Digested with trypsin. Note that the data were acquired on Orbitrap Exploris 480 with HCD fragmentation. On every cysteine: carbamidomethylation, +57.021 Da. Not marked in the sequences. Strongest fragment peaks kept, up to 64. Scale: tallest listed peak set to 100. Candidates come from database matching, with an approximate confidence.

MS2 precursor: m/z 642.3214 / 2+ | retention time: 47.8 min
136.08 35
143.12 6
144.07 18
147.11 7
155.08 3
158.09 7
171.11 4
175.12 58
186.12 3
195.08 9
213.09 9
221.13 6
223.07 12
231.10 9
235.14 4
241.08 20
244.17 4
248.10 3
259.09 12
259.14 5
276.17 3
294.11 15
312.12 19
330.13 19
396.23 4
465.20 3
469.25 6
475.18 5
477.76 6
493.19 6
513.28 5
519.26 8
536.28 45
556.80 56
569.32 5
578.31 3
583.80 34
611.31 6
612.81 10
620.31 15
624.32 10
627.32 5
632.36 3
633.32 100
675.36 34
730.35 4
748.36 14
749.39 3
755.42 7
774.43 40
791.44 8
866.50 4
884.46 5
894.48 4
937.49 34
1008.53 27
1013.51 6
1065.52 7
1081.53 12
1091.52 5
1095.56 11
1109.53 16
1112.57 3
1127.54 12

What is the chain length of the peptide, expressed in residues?
10 residues in total.

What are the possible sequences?
#1 (+42.01)-ESAYVRPYTR [high]

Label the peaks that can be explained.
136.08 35 imm Y
143.12 6 unassigned
144.07 18 a1
147.11 7 unassigned
155.08 3 unassigned
158.09 7 y1-NH3
171.11 4 unassigned
175.12 58 y1
186.12 3 unassigned
195.08 9 unassigned
213.09 9 unassigned
221.13 6 unassigned
223.07 12 unassigned
231.10 9 a2
235.14 4 unassigned
241.08 20 b2-H2O
244.17 4 unassigned
248.10 3 unassigned
259.09 12 b2
259.14 5 y2-NH3
276.17 3 y2
294.11 15 unassigned
312.12 19 b3-H2O
330.13 19 b3
396.23 4 y6(2+)
465.20 3 a4
469.25 6 y7-NH3(2+)
475.18 5 b4-H2O
477.76 6 y7(2+)
493.19 6 b4
513.28 5 y8(2+)
519.26 8 y4-NH3
536.28 45 y4
556.80 56 y9(2+)
569.32 5 unassigned
578.31 3 unassigned
583.80 34 unassigned
611.31 6 unassigned
612.81 10 unassigned
620.31 15 unassigned
624.32 10 unassigned
627.32 5 unassigned
632.36 3 unassigned
633.32 100 precursor-H2O(2+)
675.36 34 y5-NH3
730.35 4 b6-H2O
748.36 14 b6
749.39 3 unassigned
755.42 7 unassigned
774.43 40 y6-NH3
791.44 8 unassigned
866.50 4 unassigned
884.46 5 unassigned
894.48 4 unassigned
937.49 34 y7-NH3
1008.53 27 y8-NH3
1013.51 6 unassigned
1065.52 7 unassigned
1081.53 12 a9
1091.52 5 b9-H2O
1095.56 11 y9-NH3
1109.53 16 b9
1112.57 3 unassigned
1127.54 12 unassigned

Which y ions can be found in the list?
y1, y2, y4, y6, y7, y8 and y9.